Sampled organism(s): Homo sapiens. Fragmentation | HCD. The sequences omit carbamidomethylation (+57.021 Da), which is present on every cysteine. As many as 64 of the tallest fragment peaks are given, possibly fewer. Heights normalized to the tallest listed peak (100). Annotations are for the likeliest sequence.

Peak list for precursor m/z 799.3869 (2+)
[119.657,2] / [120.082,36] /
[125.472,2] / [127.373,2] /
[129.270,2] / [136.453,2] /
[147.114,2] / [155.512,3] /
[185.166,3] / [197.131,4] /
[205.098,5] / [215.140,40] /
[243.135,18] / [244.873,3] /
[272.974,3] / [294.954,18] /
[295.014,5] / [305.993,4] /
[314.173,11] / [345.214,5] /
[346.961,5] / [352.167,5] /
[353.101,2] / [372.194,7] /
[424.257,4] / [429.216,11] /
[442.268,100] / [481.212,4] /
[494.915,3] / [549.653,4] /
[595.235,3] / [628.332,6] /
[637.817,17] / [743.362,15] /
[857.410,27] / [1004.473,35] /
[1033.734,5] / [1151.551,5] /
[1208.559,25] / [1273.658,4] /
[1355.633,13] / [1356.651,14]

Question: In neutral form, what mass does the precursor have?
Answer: M = (m/z − 1.00728) × 2 = 1596.759 Da.

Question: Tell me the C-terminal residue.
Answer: It is lysine (K).

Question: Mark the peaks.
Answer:
147.11,y1 +K
345.21,y3 +PT
442.27,y4 +P
628.33,y6 +GE
743.36,y7 +D
857.41,y8 +N
1004.47,y9 +F
1151.55,y10 +F
1208.56,y11 +G
1355.63,y12 +F
243.14,b2 +EI
424.26,y4-H2O
372.19,b3-H2O
429.22,b4-H2O
215.14,a2
205.10,int. FG
352.17,int. FGF
120.08,Imm-F

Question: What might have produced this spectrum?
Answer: EIFGFFNDGEPPTK
Assignment confidence: very high, 99%

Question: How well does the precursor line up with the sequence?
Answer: Calc. m/z 799.3803, error +8.3 ppm.

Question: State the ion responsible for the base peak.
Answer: m/z 442.268 is labelled y4, which refers to the last 4 residues (PPTK), charge 1+.

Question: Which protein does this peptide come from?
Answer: Protein FAM118B (FAM118B, Q9BPY3), residues 13 to 26.

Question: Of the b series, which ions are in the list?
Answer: b2.